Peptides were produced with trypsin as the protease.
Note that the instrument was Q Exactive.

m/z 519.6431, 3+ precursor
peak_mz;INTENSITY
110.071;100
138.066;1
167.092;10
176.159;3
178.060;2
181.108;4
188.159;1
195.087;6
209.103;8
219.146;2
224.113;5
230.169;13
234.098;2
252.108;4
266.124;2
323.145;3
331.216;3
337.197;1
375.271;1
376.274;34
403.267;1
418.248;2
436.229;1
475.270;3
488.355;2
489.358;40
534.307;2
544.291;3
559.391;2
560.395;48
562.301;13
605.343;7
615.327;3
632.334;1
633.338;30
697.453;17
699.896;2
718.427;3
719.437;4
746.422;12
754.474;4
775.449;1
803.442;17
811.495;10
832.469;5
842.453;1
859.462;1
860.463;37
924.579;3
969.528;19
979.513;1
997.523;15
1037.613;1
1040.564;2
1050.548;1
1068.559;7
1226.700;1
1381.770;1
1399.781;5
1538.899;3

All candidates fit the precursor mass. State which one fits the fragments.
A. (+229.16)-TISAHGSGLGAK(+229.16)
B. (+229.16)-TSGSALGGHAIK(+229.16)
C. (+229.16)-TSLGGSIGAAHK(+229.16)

B fits best. The counts of b and y ions that match are 3 for A, 18 for B and 4 for C.

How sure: 0.99
Annotation: immonium H 110.071; int. GH-CO 167.092; int. HA-CO 181.108; int. GH 195.087; int. HA 209.103; tag ion 230.169; int. GGH 252.108; int. GHA 266.124; int. GGHA 323.145; b1 331.216; y1 376.274; b2 418.248; b3 475.270; y2 489.358; a4 534.307; b4-H2O 544.291; y3 560.395; b4 562.301; y11-NH3^2+ 605.343; b5-H2O 615.327; b5 633.338; y4 697.453; a6 718.427; b6 746.422; y5 754.474; a7 775.449; b7 803.442; y6 811.495; a8 832.469; b8-H2O 842.453; b8 860.463; y7 924.579; a9 969.528; b9-H2O 979.513; b9 997.523; a10 1040.564; b10-H2O 1050.548; b10 1068.559; y11 1226.700